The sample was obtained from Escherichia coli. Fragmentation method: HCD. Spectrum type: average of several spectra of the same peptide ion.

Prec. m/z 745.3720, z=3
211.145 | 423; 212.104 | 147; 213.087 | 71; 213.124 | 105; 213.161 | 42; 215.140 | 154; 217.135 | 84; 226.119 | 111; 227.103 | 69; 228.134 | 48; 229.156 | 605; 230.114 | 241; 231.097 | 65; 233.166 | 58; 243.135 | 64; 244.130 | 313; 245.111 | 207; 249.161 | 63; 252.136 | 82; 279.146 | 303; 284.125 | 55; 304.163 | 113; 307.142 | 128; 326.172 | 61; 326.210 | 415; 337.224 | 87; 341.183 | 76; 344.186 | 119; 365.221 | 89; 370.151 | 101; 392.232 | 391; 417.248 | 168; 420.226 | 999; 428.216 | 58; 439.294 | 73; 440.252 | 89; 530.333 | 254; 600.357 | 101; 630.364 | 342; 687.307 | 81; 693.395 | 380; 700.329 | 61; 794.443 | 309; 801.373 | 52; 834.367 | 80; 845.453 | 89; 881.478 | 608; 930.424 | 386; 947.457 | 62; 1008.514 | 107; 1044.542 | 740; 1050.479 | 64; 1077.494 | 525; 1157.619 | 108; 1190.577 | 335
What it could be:
#1 KDPPFDTEFIYSTYILER, probability 0.99
PTMs: none | Share of listed intensity explained: 55% | Order taken from the database: K1-D2, P4-D6, E17-R18
What each peak is:
211.145 | 423 (n/a); 212.104 | 147 (n/a); 213.087 | 71 (int(DP)); 213.124 | 105 (n/a); 213.161 | 42 (n/a); 215.140 | 154 (int(LE-28)); 217.135 | 84 (n/a); 226.119 | 111 (b2-18); 227.103 | 69 (b2-17); 228.134 | 48 (n/a); 229.156 | 605 (n/a); 230.114 | 241 (n/a); 231.097 | 65 (int(TE)); 233.166 | 58 (n/a); 243.135 | 64 (int(LE)); 244.130 | 313 (b2); 245.111 | 207 (n/a); 249.161 | 63 (n/a); 252.136 | 82 (n/a); 279.146 | 303 (n/a); 284.125 | 55 (n/a); 304.163 | 113 (y2); 307.142 | 128 (n/a); 326.172 | 61 (n/a); 326.210 | 415 (n/a); 337.224 | 87 (n/a); 341.183 | 76 (b3); 344.186 | 119 (n/a); 365.221 | 89 (n/a); 370.151 | 101 (n/a); 392.232 | 391 (n/a); 417.248 | 168 (y3); 420.226 | 999 (b4-18); 428.216 | 58 (n/a); 439.294 | 73 (n/a); 440.252 | 89 (n/a); 530.333 | 254 (y4); 600.357 | 101 (n/a); 630.364 | 342 (n/a); 687.307 | 81 (int(PPFDTE)); 693.395 | 380 (y5); 700.329 | 61 (b6); 794.443 | 309 (y6); 801.373 | 52 (b7); 834.367 | 80 (n/a); 845.453 | 89 (n/a); 881.478 | 608 (y7); 930.424 | 386 (b8); 947.457 | 62 (n/a); 1008.514 | 107 (n/a); 1044.542 | 740 (y8); 1050.479 | 64 (n/a); 1077.494 | 525 (b9); 1157.619 | 108 (y9); 1190.577 | 335 (b10)